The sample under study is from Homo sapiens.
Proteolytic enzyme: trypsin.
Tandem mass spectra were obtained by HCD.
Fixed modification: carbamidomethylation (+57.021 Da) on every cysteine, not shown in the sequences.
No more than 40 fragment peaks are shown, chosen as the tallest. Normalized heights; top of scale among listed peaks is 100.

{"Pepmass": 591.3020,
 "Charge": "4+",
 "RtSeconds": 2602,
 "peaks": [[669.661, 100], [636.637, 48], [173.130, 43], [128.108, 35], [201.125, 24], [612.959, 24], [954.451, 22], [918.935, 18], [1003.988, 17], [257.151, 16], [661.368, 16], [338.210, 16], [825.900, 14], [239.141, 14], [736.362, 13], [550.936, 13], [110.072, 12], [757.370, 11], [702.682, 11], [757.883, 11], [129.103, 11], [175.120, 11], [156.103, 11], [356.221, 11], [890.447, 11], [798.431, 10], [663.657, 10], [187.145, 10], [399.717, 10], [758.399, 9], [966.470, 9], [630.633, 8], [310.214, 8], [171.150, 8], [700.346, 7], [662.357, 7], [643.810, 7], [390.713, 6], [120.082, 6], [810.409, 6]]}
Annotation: 110.072 -> H immonium | 128.108 -> a1 | 156.103 -> b1 | 173.130 -> TV-CO internal | 175.120 -> y1 | 201.125 -> TV internal | 239.141 -> b2-H2O | 257.151 -> b2 | 338.210 -> b3-H2O | 356.221 -> b3 | 390.713 -> y6-H2O++ | 399.717 -> y6++ | 550.936 -> y13+++ | 612.959 -> y15+++ | 636.637 -> y16+++ | 643.810 -> y10++ | 661.368 -> y5 | 669.661 -> y17+++ | 700.346 -> y11++ | 702.682 -> y18+++ | 736.362 -> y19+++ | 757.370 -> y12++ | 798.431 -> y6 | 825.900 -> y13++ | 918.935 -> y15++ | 954.451 -> y16++ | 1003.988 -> y17++
Interpretation: [Acetyl]-ITVVAGEHNIEETEHTEQKR (0.99)
Modifications: acetylation on the N-terminus
Elemental formula: C99H160N30O37